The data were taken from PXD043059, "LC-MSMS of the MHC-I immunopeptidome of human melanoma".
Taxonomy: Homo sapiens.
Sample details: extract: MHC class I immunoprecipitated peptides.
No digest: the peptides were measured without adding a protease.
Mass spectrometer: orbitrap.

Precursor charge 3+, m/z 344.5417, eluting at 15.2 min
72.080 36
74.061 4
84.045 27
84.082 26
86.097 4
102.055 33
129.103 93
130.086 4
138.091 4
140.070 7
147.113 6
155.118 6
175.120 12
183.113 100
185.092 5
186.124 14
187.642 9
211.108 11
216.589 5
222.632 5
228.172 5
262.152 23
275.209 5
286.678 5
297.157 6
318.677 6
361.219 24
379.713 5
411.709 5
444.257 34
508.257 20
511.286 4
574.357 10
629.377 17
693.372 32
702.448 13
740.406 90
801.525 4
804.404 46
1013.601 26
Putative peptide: ETVKAEVKK
Match probability: 99%
Formula: C45H82N12O15 | Intensity explained: 35% | Bonds covered: 6 of 8 | Protein: Protein 4.1 (EPB41, P11171) | Location: 590-598 | Taxon: Homo sapiens | Observed mass: 1030.603 Da | Order not shown by the fragments: E1-T2, A5-E6
Annotated peaks:
mz,ion
72.080,imm. V
74.061,y1++
84.045,imm. E-H2O
84.082,imm. K-NH3
102.055,a1
129.103,y1-H2O
130.086,y1-NH3
147.113,y1
187.642,y3++
275.209,y2
511.286,b5-H2O
574.357,y5
702.448,y6
801.525,y7